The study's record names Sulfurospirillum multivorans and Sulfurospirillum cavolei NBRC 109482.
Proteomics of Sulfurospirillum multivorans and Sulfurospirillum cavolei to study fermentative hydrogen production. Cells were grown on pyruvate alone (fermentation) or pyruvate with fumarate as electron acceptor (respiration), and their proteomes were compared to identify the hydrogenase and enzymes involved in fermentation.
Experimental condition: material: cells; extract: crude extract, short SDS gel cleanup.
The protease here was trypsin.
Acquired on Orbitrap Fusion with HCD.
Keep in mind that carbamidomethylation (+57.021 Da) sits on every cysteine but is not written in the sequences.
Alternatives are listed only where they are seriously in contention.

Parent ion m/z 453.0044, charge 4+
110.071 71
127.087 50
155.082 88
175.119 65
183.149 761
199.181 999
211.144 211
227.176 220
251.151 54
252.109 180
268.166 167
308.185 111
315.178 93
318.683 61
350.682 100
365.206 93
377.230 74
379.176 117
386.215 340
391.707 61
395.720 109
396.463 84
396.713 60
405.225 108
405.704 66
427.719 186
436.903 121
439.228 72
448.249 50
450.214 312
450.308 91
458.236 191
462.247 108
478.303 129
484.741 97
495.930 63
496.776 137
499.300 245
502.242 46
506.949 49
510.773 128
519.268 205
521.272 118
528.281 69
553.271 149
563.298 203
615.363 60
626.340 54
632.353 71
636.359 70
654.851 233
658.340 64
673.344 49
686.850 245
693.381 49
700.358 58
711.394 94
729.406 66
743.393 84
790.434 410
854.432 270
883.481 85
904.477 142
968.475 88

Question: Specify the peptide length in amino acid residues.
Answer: It has 17 residues.

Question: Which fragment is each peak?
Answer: a2+ (199.181); internal IP-CO (183.149); y8-CH4SO+ (790.434); y4-CH4SO+ (386.215); y4+ (450.214); y8+ (854.432); y13++ (686.850); y5-CH4SO+ (499.300); y13-CH4SO++ (654.851); b2+ (227.176); internal IP (211.144); y5+ (563.298); y13+++ (458.236); y8++ (427.719); internal HN (252.109); internal PLG (268.166); y10++ (553.271); y9-CH4SO+ (904.477); internal PLGPL (478.303); y10-CH4SO++ (521.272); y3+ (379.176); y8-CH4SO++ (395.720); internal PLHN (462.247); internal GPLH (405.225); y6++ (350.682); y9++ (484.741); y14-CH4SO++ (711.394); y3-CH4SO+ (315.178); y9+ (968.475); internal GP (155.082); y15++++ (396.463); y14++ (743.393); y12+++ (439.228); imm(H) (110.071); y6-CH4SO+ (636.359); y15+++ (528.281); y1+ (175.119); y12++ (658.340); y14+++ (495.930); y6-CH4SO++ (318.683); y15++++ 13C (396.713); internal PLGPLH (615.363); y6+ (700.358); internal LH (251.151); y12-CH4SO++ (626.340); internal GP-CO (127.087); y7-CH4SO+ (693.381)

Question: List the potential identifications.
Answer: LIPLGPLHNPGHLAGM(+15.99)R
Conf.: confident, 99%
Competing matches: none in contention